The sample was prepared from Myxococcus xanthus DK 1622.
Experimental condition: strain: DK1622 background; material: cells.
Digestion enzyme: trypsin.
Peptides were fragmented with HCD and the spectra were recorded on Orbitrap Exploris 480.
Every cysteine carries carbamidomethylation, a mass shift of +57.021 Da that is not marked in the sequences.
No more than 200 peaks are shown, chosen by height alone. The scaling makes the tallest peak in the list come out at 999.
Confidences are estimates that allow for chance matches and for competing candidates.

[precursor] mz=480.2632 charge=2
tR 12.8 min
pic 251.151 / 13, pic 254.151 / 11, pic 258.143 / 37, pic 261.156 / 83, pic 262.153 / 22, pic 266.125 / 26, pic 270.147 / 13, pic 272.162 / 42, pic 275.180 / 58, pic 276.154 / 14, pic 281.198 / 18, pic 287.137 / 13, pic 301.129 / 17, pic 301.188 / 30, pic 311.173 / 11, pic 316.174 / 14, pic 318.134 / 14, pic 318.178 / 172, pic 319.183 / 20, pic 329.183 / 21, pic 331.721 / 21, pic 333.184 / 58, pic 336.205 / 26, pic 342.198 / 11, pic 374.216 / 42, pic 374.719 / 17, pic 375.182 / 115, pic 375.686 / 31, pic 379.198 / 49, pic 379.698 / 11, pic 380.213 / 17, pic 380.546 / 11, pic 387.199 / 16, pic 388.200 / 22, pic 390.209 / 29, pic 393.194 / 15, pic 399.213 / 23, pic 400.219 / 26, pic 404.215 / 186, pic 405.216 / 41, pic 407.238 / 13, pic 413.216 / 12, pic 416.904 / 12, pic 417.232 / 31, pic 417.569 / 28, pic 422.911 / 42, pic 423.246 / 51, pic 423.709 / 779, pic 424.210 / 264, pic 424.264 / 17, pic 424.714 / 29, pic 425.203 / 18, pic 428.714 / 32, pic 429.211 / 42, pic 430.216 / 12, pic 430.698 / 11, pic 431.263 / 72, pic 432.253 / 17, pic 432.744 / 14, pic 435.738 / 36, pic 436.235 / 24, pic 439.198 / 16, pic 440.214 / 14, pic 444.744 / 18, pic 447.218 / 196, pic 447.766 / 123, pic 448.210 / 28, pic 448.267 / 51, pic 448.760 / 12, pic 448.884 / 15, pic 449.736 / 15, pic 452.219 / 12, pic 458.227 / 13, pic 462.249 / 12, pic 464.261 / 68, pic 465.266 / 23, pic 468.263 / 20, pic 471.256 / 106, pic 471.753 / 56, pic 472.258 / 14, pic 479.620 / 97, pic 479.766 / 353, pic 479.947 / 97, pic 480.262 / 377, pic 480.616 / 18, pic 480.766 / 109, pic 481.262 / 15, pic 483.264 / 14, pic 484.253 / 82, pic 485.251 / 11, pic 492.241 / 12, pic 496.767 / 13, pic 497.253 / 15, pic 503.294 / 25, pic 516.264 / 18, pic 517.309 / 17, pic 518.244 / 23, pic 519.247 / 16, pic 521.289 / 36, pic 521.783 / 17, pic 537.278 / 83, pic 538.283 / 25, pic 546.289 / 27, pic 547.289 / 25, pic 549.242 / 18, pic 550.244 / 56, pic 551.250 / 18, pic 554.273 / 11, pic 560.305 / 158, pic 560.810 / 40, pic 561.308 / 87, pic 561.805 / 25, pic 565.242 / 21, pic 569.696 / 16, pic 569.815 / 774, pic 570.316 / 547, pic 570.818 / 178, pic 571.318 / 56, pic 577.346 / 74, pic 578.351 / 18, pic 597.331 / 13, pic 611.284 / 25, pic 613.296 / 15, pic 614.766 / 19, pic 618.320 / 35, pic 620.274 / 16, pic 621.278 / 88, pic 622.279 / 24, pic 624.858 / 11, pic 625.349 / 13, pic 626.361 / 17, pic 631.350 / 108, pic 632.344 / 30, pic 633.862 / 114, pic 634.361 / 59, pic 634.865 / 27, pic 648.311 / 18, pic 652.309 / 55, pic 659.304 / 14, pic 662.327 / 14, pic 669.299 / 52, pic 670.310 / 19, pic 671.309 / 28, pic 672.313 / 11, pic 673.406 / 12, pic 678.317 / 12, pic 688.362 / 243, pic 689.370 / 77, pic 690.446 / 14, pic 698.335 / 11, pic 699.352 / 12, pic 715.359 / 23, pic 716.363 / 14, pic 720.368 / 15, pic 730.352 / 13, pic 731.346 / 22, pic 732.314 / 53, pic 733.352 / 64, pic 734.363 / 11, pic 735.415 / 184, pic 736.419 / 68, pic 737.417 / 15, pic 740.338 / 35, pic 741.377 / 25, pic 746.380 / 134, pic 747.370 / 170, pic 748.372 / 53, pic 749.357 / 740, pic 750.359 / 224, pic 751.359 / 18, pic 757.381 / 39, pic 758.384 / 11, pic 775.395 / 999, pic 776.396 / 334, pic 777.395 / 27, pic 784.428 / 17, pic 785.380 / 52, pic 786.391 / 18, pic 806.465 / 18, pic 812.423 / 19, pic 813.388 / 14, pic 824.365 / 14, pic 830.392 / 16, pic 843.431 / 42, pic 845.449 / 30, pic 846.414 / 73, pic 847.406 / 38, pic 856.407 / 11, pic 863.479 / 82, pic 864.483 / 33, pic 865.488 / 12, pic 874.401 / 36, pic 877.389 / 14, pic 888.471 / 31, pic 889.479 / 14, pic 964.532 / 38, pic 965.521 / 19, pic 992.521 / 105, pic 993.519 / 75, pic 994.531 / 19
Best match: ALSGAIEGGGK
Probability: 99%
Precursor mass error: +3.6 ppm
Backbone bonds with an ion: 8 of 10
Protein match: DUF1449 family protein (MXAN_3570, Q1D6G3)
Species: Myxococcus xanthus
Neutral mass: 958.512 Da
Assigned peaks: 775.40 -> y9, 480.26 -> prec^2, 776.40 -> y9 M+1, 688.36 -> y8, 447.22 -> y5, 318.18 -> y4, 560.31 -> y6, 480.77 -> prec^2 M+1, 631.35 -> y7, 471.26 -> prec-H2O^2, 561.31 -> y6 M+1, 261.16 -> y3, 689.37 -> y8 M+1, 379.20 -> y9-H2O^2, 429.21 -> y5-H2O, 272.16 -> b3, 757.38 -> y9-H2O, 258.14 -> LSG internal, 435.74 -> y10-H2O^2, 888.47 -> y10, 301.19 -> a4, 777.40 -> y9 M+2, 400.22 -> b5, 388.20 -> y9^2, 329.18 -> b4, 319.18 -> y4 M+1, 444.74 -> y10^2, 316.17 -> y7^2, 889.48 -> y10 M+1, 430.22 -> y5-H2O M+1, 254.15 -> b3-H2O, 311.17 -> b4-H2O, 758.38 -> y9-H2O M+1, 379.70 -> y9-H2O^2 M+1
Probably mixed in: VVHQIIQACQSR [z=3] - 262.15 -> y2, 336.21 -> b3, 390.21 -> y3, 464.26 -> b4, 550.24 -> y4, 577.35 -> b5, 621.28 -> y5